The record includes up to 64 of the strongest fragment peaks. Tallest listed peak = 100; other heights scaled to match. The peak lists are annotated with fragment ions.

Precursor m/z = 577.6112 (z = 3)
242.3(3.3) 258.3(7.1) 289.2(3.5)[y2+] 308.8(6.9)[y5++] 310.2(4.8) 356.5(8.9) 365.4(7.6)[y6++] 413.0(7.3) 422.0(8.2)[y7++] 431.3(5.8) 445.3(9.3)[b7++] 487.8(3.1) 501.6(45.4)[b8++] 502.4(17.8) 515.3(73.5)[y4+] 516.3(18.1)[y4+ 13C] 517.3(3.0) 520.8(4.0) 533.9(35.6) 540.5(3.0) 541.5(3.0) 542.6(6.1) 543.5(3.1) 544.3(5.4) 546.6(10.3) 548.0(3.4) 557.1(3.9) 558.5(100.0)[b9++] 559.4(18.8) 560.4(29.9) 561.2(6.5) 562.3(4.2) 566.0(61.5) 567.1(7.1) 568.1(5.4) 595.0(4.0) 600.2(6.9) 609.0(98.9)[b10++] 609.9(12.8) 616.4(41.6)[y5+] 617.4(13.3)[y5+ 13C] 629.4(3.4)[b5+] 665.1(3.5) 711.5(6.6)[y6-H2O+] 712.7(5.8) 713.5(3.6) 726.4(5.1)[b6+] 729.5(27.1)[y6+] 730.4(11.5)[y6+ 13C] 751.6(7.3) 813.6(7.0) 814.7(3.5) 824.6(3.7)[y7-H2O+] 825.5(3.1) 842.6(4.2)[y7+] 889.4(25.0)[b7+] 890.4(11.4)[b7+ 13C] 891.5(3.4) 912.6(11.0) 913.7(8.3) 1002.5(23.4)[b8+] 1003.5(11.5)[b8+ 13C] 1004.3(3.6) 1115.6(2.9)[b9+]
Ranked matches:
1. NPC[Propionamide]QDPYILTPENR - medium, 65%
Precursor neutral mass: 1729.812 Da

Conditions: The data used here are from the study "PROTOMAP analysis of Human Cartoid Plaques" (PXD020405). Sampled organism(s): Homo sapiens. Recorded for this sample: material: carotid atherosclerotic plaque tissue; clinical group: carotid atherosclerosis; method: SDS-PAGE in-gel tryptic digest, label-free LC-MS/MS; fraction: gel band 9. Protease used: trypsin. The peptide ions were fragmented by CID. Fragment masses are of low resolution, good to about 0.5 m/z.